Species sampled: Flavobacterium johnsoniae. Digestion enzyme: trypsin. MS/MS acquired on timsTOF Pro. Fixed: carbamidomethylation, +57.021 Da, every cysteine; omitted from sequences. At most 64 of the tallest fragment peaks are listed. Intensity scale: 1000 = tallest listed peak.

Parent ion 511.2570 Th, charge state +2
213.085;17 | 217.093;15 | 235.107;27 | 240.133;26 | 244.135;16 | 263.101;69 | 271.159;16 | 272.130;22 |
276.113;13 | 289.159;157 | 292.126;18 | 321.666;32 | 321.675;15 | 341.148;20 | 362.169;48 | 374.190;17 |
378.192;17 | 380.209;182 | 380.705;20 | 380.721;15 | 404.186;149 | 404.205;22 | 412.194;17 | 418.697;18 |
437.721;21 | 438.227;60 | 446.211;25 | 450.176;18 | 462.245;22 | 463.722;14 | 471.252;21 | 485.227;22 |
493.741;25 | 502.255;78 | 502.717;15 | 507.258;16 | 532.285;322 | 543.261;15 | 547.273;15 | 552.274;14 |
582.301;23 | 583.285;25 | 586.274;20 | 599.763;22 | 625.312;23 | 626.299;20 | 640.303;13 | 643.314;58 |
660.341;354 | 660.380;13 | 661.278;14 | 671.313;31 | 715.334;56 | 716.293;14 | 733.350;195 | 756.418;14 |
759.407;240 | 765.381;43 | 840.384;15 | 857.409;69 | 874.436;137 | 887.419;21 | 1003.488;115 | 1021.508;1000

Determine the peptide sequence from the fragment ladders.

Precursor (2+) at m/z 511.2570: neutral mass 1020.499 Da.

Reading from the C-terminal end, the y series starts at water plus a proton (19.018):
y2 289.159: +270.141 = a gap (could be N + R, in either order)
y3 404.186: +115.027 = D
y4 532.285: +128.099 = K
y5 660.341: +128.056 = Q
y6 759.407: +99.066 = V
y7 874.436: +115.029 = D
What remains between the final y ion and the whole peptide (MH+)? 147.07 = F

b series, N-terminal end first, starting from the mass of a proton (1.007):
b2 263.101: +262.094 = a gap (could be D + F, or M + M, in either order)
b3 362.169: +99.068 = V
b 733.350: +371.181 = a gap (residues unknown)
How far from the last b ion to MH+ minus water? 270.15 = a gap (could be N + R, in either order)

That gives FDVQKD<270.141>; these steps do not settle the rest.

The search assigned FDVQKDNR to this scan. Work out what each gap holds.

270.141 Da is NR, whose residues add up to 270.144.
The whole peptide comes to 1020.499 Da, against 1020.499 measured.

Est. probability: 0.99
Ion assignments:
mz,ion
1021.508,prec
660.341,y5
532.285,y4
759.407,y6
733.350,b6
380.209,y6^2+
289.159,y2
404.186,y3
874.436,y7
502.255,prec-H2O^2+
857.409,y7-NH3
263.101,b2
643.314,y5-NH3
715.334,b6-H2O
362.169,b3
321.666,y5-H2O^2+
235.107,a2
471.252,int. DVQK
437.721,y7^2+